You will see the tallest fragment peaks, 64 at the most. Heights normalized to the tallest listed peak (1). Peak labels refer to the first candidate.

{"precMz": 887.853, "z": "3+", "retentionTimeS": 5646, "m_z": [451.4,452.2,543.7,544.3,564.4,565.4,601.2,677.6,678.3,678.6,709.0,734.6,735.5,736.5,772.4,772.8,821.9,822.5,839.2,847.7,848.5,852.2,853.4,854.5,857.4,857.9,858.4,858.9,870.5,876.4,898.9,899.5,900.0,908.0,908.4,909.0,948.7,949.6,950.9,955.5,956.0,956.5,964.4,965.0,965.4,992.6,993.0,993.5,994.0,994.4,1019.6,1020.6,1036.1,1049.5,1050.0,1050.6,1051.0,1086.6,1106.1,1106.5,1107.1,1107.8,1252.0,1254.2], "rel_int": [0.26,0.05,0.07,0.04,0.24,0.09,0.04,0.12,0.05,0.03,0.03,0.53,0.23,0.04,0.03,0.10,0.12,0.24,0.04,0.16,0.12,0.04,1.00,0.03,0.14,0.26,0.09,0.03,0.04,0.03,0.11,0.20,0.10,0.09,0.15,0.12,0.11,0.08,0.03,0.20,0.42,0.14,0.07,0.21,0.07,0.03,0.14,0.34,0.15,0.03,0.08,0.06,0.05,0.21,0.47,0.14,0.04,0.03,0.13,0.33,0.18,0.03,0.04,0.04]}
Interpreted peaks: 451.4 -> y1 | 452.2 -> y1 isotope | 564.4 -> y2 | 565.4 -> y2 isotope | 677.6 -> y3 | 734.6 -> y4 | 735.5 -> y4 isotope | 772.8 -> b11^2 | 821.9 -> b12^2 | 847.7 -> y5 | 857.9 -> b13^2 | 908.4 -> b14^2 | 948.7 -> y6 | 949.6 -> y6 isotope | 956.0 -> b15-18^2 or b15-17^2 | 965.0 -> b15^2 | 993.5 -> b16^2 | 1019.6 -> y7 | 1020.6 -> y7 isotope | 1050.0 -> b17^2 | 1086.6 -> b7 | 1106.5 -> b18^2
Proposed peptide: (tmtpro)-NRGEPLDDLTQVATIGLIK(tmtpro)
ID confidence: 99%
Mods: a TMTpro tag on the N-terminus and a TMTpro tag on K19; Formula: C105[13C]14H203N27[15N]4O36; Cleavages seen: 9 of 18; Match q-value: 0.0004; Order not shown by the fragments: N1-D7, D8-Q11

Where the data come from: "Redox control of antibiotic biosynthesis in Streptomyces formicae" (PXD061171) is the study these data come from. Origin (species): Streptomyces formicae. Digested with trypsin. Measured on Orbitrap Eclipse (CID). MS2 resolution: low (0.5 m/z tolerance).